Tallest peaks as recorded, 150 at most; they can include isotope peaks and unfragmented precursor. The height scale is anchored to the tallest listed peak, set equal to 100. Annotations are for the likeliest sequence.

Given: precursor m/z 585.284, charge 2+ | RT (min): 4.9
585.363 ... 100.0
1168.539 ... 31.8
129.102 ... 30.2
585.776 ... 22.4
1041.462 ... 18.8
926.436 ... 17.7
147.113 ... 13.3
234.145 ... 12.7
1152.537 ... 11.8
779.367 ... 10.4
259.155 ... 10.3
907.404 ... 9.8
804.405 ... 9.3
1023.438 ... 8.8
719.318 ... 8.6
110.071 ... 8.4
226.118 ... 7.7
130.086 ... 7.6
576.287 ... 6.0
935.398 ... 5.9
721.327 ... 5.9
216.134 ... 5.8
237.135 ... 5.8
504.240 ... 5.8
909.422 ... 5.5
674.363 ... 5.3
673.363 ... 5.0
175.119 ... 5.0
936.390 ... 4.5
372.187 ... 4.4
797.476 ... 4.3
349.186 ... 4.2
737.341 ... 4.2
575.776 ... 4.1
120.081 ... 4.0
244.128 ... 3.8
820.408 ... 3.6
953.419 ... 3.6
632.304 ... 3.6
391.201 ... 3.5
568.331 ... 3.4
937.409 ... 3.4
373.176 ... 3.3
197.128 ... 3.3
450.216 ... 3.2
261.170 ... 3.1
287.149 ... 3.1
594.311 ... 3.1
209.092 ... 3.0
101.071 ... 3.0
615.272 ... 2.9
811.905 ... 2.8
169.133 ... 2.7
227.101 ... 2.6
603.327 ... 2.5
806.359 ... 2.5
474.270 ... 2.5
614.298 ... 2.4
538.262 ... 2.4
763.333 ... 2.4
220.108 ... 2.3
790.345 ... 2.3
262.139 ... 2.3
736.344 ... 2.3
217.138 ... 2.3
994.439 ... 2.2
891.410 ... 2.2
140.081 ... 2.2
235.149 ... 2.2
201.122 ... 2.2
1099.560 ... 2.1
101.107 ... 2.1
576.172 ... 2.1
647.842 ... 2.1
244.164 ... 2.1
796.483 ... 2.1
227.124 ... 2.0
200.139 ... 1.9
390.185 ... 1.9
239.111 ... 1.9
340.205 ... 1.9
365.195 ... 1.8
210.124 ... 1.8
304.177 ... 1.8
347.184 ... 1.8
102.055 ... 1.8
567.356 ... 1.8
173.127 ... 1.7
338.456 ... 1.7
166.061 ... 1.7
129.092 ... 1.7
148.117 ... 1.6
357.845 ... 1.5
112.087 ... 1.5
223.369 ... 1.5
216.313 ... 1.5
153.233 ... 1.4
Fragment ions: y1 +K 147.113 | y2 +D 262.139 | y4 +NQ 504.240 | y5 +Q 632.304 | y6 +F 779.367 | y6(2+) 390.185 | y7 +F 926.436 | y8 +D 1041.462 | b2 +KD 244.128 | b3 +F 391.201 | b4 +F 538.262 | b8 1023.438 | y1-18 129.102 | y1-17 130.086 | y3-18 372.187 | y3-17 373.176 | y5-18 614.298 | y5-17 615.272 | y7-17 909.422 | b2-18 226.118 | b2-17 227.101 | b6-17 763.333 | b7-17 891.410 | a1 101.107 | a2 216.134 | p-18(2+) 576.287 | Q immonium 101.071 | F immonium 120.081 | y1 iso1 148.117 | a2 iso1 217.138 | b2-18 iso1 227.124
Hits:
#1 KDFFQNQDK: 99%
Mods: none; Theoretical neutral mass: 1168.5513 Da; Bond coverage: 7 of 8; Measured neutral mass: 1168.553 Da; Order not fixed by the main ion series: N6-Q7

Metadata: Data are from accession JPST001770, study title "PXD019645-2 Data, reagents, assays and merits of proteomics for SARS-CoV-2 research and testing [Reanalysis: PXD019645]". Peptides were generated by digestion with trypsin. What were the spectra measured on? Orbitrap Fusion Lumos.